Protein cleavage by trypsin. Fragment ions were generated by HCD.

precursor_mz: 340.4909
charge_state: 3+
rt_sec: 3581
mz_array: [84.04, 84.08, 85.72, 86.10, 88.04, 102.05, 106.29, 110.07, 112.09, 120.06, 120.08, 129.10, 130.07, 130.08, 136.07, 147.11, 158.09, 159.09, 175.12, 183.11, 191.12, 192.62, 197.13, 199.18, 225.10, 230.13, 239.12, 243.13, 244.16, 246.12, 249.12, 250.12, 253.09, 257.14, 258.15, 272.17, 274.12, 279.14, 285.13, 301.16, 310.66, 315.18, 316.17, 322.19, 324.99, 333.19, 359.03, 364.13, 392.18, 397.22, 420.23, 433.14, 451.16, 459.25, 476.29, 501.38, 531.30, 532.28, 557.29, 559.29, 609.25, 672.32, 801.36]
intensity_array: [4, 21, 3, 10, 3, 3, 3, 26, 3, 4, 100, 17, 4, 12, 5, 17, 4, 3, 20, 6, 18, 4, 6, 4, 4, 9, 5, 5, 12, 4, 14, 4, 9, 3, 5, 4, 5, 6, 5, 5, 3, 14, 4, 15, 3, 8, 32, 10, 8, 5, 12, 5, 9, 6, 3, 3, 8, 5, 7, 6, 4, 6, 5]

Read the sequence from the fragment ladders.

The neutral mass of the precursor (m/z 340.4909, 3+) is 1018.451 Da.

For the y series, read from the C-terminus and start from water plus a proton (19.018):
y1 147.11: +128.09 = K
y2 333.19: +186.08 = W
y3 420.23: +87.04 = S
y4 557.29: +137.06 = H
y5 672.32: +115.03 = D
y6 801.36: +129.04 = E
What is left from the last y ion to MH+: 218.10 = tentatively A + F, order unknown

Combined: {218.10}EDHSWK. These steps give only the mass of each gap.

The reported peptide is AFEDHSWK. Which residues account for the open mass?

218.10 = AF (calculated 218.106)
The whole peptide comes to 1018.451 Da, against 1018.451 measured.

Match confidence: firm, 99%
Fragment annotation: imm E-H2O at 84.04; imm D at 88.04; imm H at 110.07; imm F at 120.08; y1-H2O at 129.10; y1-NH3 at 130.08; y1 at 147.11; a2 at 191.12; y4++ at 279.14; y2-NH3 at 316.17; y2 at 333.19; y6-H2O++ at 392.18; y3 at 420.23; y4 at 557.29; y5 at 672.32; y6 at 801.36